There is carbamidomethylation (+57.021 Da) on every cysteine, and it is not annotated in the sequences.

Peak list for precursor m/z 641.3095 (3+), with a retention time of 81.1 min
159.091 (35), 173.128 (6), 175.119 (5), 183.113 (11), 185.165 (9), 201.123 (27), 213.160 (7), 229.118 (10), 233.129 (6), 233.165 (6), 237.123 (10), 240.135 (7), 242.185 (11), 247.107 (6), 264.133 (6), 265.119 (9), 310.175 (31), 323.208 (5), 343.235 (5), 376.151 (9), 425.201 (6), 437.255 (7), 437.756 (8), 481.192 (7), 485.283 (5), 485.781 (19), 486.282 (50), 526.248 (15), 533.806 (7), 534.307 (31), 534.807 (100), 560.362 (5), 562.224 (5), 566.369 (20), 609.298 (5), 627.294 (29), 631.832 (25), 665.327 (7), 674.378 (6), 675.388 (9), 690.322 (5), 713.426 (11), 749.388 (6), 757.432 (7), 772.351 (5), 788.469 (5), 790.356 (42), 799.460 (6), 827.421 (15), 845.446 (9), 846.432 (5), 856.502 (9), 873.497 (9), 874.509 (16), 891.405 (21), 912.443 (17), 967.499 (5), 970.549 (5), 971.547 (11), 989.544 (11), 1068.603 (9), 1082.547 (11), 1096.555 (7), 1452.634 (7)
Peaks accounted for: 310.18 y2, 425.20 y3, 526.25 y4, 627.29 y5, 790.36 y6, 891.41 y7, 1452.63 y11, 229.12 b2, 845.45 b7, 772.35 y6-H2O, 827.42 b7-H2O, 690.32 b11-NH3 2+, 201.12 a2, 376.15 internal PYD, 481.19 internal YTTD, 562.22 internal PYDW, 159.09 W immonium
ID: EVLKPYDWTYTTDYK
How sure: near certain, 99%
Mods: none
Molecular formula: C91H128N18O28
Mass error: -4.1 ppm
Bonds covered: 9 of 14
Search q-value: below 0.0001

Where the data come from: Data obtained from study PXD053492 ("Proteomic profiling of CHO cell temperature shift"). The sample under study is from Cricetulus griseus. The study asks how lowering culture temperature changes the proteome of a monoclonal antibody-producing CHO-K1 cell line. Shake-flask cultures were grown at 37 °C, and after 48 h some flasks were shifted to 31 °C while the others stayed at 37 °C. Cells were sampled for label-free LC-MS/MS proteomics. The protease here was trypsin. The instrument was Orbitrap Eclipse, and the fragmentation method was HCD.